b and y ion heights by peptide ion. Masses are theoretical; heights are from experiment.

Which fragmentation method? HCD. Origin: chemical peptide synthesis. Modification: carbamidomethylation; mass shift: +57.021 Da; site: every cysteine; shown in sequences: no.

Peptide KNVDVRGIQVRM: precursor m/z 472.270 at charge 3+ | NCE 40
(150.058 30) "y1"
(243.145 10) "b2"
(306.159 20) "y2"
(342.214 10) "b3"
(430.250 40) "y7++"
(457.241 40) "b4"
(479.784 999) "y8++"
(533.286 70) "y4"
(537.298 100) "y9++"
(555.325 20) "b10++"
(586.832 120) "y10++"
(643.854 440) "y11++"
(646.370 30) "y5"
(703.392 180) "y6"

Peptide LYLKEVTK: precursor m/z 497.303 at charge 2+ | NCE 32
(147.113 160) "y1"
(248.160 110) "y2"
(277.155 380) "b2"
(347.229 110) "y3"
(359.229 110) "y6++"
(390.239 30) "b3"
(440.761 430) "y7++"
(476.271 190) "y4"
(604.366 380) "y5"
(647.376 60) "b5"
(717.451 999) "y6"
(746.445 60) "b6"
(880.514 400) "y7"

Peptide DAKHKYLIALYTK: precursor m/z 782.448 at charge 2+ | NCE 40
(147.113 839) "y1"
(187.071 90) "b2"
(248.160 999) "y2"
(315.166 40) "b3"
(411.224 529) "y3"
(428.737 140) "b7++"
(452.225 120) "b4"
(485.279 150) "b8++"
(520.798 180) "b9++"
(524.308 150) "y4"
(577.340 120) "b10++"
(580.320 100) "b5"
(595.345 160) "y5"
(708.429 120) "y6"
(743.383 120) "b6"
(821.513 60) "y7"
(856.468 170) "b7"
(969.552 50) "b8"
(984.576 90) "y8"
(1040.589 150) "b9"
(1112.671 100) "y9"

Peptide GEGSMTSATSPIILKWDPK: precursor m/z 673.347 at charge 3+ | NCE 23
(147.113 20) "y1"
(187.071 230) "b2"
(244.093 80) "b3"
(244.166 999) "y2"
(331.125 110) "b4"
(462.165 100) "b5"
(545.272 10) "y4"
(555.340 40) "y9++"
(563.213 50) "b6"
(598.856 60) "y10++"
(649.379 180) "y11++"
(650.245 30) "b7"
(684.898 250) "y12++"
(721.282 30) "b8"
(728.414 569) "y13++"
(778.938 919) "y14++"
(786.451 30) "y6"
(844.458 420) "y15++"
(887.938 529) "b17++"
(899.535 10) "y7"
(916.485 639) "y17++"
(1109.672 30) "y9"
(1119.499 20) "b12"
(1232.583 10) "b13"

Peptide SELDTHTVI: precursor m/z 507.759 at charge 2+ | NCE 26
(132.102 310) "y1"
(217.082 999) "b2"
(231.170 40) "y2"
(330.166 60) "b3"
(392.677 100) "b7++"
(399.721 80) "y7++"
(442.211 30) "b8++"
(469.277 40) "y4"
(570.325 130) "y5"
(683.299 30) "b6"
(685.352 250) "y6"
(784.347 130) "b7"
(798.436 779) "y7"
(883.416 220) "b8"
(927.478 20) "y8"

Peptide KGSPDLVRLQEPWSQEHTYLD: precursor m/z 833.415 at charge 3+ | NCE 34
(134.045 61) "y1"
(186.124 848) "b2"
(247.129 666) "y2"
(273.156 817) "b3"
(410.192 91) "y3"
(427.248 91) "b8++"
(485.235 303) "b5"
(511.240 61) "y4"
(547.819 151) "b10++"
(612.341 454) "b11++"
(660.867 182) "b12++"
(753.907 333) "b13++"
(777.341 151) "y6"
(797.423 272) "b14++"
(861.452 484) "b15++"
(925.973 999) "b16++"
(992.432 91) "y8"
(994.503 182) "b17++"
(1007.505 61) "y16++"
(1094.632 61) "b10"
(1113.545 182) "y18++"
(1157.061 61) "y19++"
(1185.572 121) "y20++"
(1223.674 151) "b11"
(1275.564 121) "y10"

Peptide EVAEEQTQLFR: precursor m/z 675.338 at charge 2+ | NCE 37
(175.119 759) "y1"
(229.118 669) "b2"
(300.155 190) "b3"
(322.187 669) "y2"
(429.198 60) "b4"
(435.271 529) "y3"
(558.241 30) "b5"
(563.330 410) "y4"
(664.378 789) "y5"
(792.436 729) "y6"
(921.479 849) "y7"
(1050.521 519) "y8"
(1121.559 999) "y9"
(1220.627 20) "y10"

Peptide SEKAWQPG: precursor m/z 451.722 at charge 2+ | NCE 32
(173.092 999) "y2"
(217.082 50) "b2"
(301.650 30) "b5++"
(345.177 30) "b3"
(416.214 130) "b4"
(602.293 70) "b5"
(686.362 30) "y6"
(730.352 70) "b6"

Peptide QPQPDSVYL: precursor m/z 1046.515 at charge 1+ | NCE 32
(226.119 434) "b2"
(295.165 304) "y2"
(354.177 999) "b3"
(653.289 43) "b6"
(693.345 869) "y6"
(752.357 130) "b7"
(821.404 261) "y7"
(915.421 348) "b8"
(918.457 43) "y8"

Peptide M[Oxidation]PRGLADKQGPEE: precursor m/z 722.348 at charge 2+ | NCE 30
(374.156 999) "y3"
(431.177 999) "y4"
(559.236 200) "y5"
(648.822 799) "b12++"
(687.331 400) "y6"
(757.366 799) "b7"
(885.461 400) "b8"
(1013.520 999) "b9"
(1070.541 599) "b10"

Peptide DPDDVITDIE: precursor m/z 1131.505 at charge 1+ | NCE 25
(213.087 20) "b2"
(261.145 20) "y2"
(328.114 100) "b3"
(376.171 10) "y3"
(443.141 300) "b4"
(477.219 30) "y4"
(542.209 999) "b5"
(590.303 70) "y5"
(655.293 689) "b6"
(689.372 10) "y6"
(756.341 260) "b7"
(871.368 460) "b8"
(984.452 330) "b9"

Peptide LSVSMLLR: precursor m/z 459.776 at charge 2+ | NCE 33
(175.119 100) "y1"
(201.123 230) "b2"
(288.203 50) "y2"
(401.287 80) "y3"
(532.328 220) "y4"
(619.360 999) "y5"
(718.428 759) "y6"
(805.460 789) "y7"

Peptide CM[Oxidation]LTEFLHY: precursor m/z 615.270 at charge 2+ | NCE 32
(182.081 60) "y1"
(308.073 599) "b2"
(319.140 999) "y2"
(421.157 160) "b3"
(432.224 160) "y3"
(522.205 60) "b4"
(524.733 40) "b8++"
(579.293 170) "y4"
(651.248 50) "b5"
(708.335 150) "y5"
(798.316 70) "b6"
(809.383 509) "y6"
(911.400 60) "b7"
(922.467 519) "y7"
(1069.502 40) "y8"

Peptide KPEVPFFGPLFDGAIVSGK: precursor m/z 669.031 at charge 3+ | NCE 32
(147.113 50) "y1"
(204.134 100) "y2"
(226.155 70) "b2"
(276.163 50) "b5++"
(291.166 470) "y3"
(355.198 40) "b3"
(390.235 390) "y4"
(423.231 40) "b7++"
(447.240 30) "y9++"
(451.742 170) "b8++"
(454.266 390) "b4"
(500.269 180) "b9++"
(503.319 160) "y5"
(551.319 60) "b5"
(552.308 360) "y11++"
(556.811 40) "b10++"
(574.356 80) "y6"
(580.819 70) "y12++"
(630.345 40) "b11++"
(631.377 609) "y7"
(698.387 569) "b6"
(746.404 749) "y8"
(751.888 10) "b14++"
(776.414 30) "y15++"
(808.430 20) "b15++"
(845.456 270) "b7"
(893.473 999) "y9"
(902.477 939) "b8"
(1006.557 250) "y10"
(1103.609 140) "y11"
(1112.614 170) "b10"
(1160.631 120) "y12"
(1307.699 20) "y13"
(1502.768 20) "b14"